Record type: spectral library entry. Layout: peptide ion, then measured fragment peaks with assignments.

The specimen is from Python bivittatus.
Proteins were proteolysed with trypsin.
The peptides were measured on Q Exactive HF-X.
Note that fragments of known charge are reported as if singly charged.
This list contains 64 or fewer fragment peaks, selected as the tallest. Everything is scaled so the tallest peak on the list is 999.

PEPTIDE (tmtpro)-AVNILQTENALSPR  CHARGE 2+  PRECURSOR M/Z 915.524
175.1189	21	y1
230.1701	39	?
232.1768	13	?
233.1801	28	?
255.1449	40	y2-NH3
272.1713	38	y2
305.2141	47	tag ion
342.1770	16	y3-NH3
348.2564	41	a1
359.2035	24	y3
376.2513	147	b1
418.2978	15	?
447.3255	16	a2
451.3200	25	?
472.2874	12	y4
475.3197	69	b2
543.3256	13	y5
589.3628	100	b3
657.3672	69	y6
674.4515	28	a4
702.4465	88	b4
786.4103	15	y7
815.5306	80	b5
887.4575	43	y8
906.5164	17	precursor-H2O^2
943.5897	39	b6
997.4979	14	y9-H2O
1015.5162	54	y9
1044.6361	21	b7
1128.5996	110	y10
1155.6688	15	b8-H2O
1173.6816	13	b8
1241.6851	46	y11
1338.7001	17	y12-NH3
1355.7271	121	y12
1358.7587	54	b10
1454.7955	102	y13
1471.8411	12	b11
1525.8317	32	?
1581.8488	14	?
1597.8669	38	?
1600.8771	33	?
1624.8798	13	?
1629.8916	10	?
1638.8781	14	?
1651.8772	54	?
1655.8934	65	?
1668.9019	512	?
1673.9181	638	?
1698.9052	54	?
1703.9178	11	?
1786.0122	15	?
1800.0275	15	?
1813.0125	70	?
1830.0376	999	precursor
Estimated probability: 0.99

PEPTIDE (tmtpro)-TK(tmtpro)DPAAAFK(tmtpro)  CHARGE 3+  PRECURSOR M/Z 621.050
110.0717	311	?
120.0811	88	immonium F
136.0756	52	?
173.1496	37	?
175.1191	87	?
230.1704	264	?
232.1770	74	?
233.1804	116	?
305.2144	221	tag ion
323.2251	191	?
343.1824	48	?
348.1589	42	?
378.7196	41	?
388.2880	75	?
391.1721	37	?
392.7176	53	?
406.2618	61	b1
418.2988	74	?
449.2682	62	?
451.3201	438	y1
462.2459	42	?
466.2349	77	?
480.2560	49	?
490.2405	70	?
522.3578	91	?
538.3525	36	?
558.3321	107	?
565.3637	38	?
586.3271	151	?
598.3890	196	y2
601.3643	50	?
636.4006	79	?
653.3978	82	?
669.4263	155	y3
715.3693	196	?
740.4640	146	y4
748.4154	69	?
751.4283	50	?
753.4347	59	?
781.4595	37	?
786.4070	106	?
792.4564	77	?
793.4561	251	?
796.4667	73	?
797.4694	84	?
798.4722	244	?
894.5417	44	?
908.5534	595	y6
915.4481	147	?
953.5912	999	b3
1080.6729	104	?
1084.6934	53	?
1093.6866	41	a5
1121.6838	126	b5
1192.7166	164	b6
1263.7557	119	b7
1475.8503	38	?
1538.8677	42	?
1540.8617	195	?
1546.8848	192	?
1550.9001	176	?
1699.9988	368	?
1705.0155	640	?
1861.1370	360	precursor
Estimated probability: 0.99

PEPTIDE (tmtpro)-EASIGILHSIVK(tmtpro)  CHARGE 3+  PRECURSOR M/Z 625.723
110.0716	999	immonium H
136.0709	29	?
159.0916	105	?
166.0610	33	?
175.1188	36	?
179.0925	28	?
207.0875	41	internal HS-H2O
223.1552	41	internal LH-CO
225.0980	130	internal HS
230.1701	74	?
233.1801	52	?
234.1236	24	?
251.1501	98	internal LH
290.1606	23	?
305.2141	58	tag ion
320.1716	51	internal LHS-H2O
323.2247	32	?
338.1820	74	internal LHS
388.2875	30	?
434.2570	96	b1
437.2507	26	internal HSIV
451.3198	463	y1
505.2941	75	b2
550.3885	521	y2
574.3154	57	b3-H2O
578.2480	25	?
585.2737	58	?
592.3254	220	b3
592.8510	45	?
663.4723	290	y3
677.4149	35	a4
687.3992	62	b4-H2O
698.3574	48	?
705.4099	156	b4
732.4933	34	y4-H2O
750.5046	555	y4
760.4883	24	?
762.4315	937	b5
811.4423	68	?
847.5201	125	a6
869.5524	165	y5-H2O
875.5158	692	b6
887.5629	303	y5
910.5106	28	?
960.6052	33	a7
988.5997	487	b7
1000.6484	43	y6
1097.6647	40	a8
1125.6571	187	b8
1166.6860	24	?
1170.7521	34	y8
1194.6796	225	b9-H2O
1212.6904	205	b9
1279.7675	38	?
1307.7632	80	b10-H2O
1424.8422	33	b11
1554.8824	29	?
1564.9199	23	?
1697.0082	44	?
1701.0187	37	?
1714.0164	126	?
1719.0337	138	?
1857.1442	77	?
1875.1548	91	precursor
Estimated probability: 0.99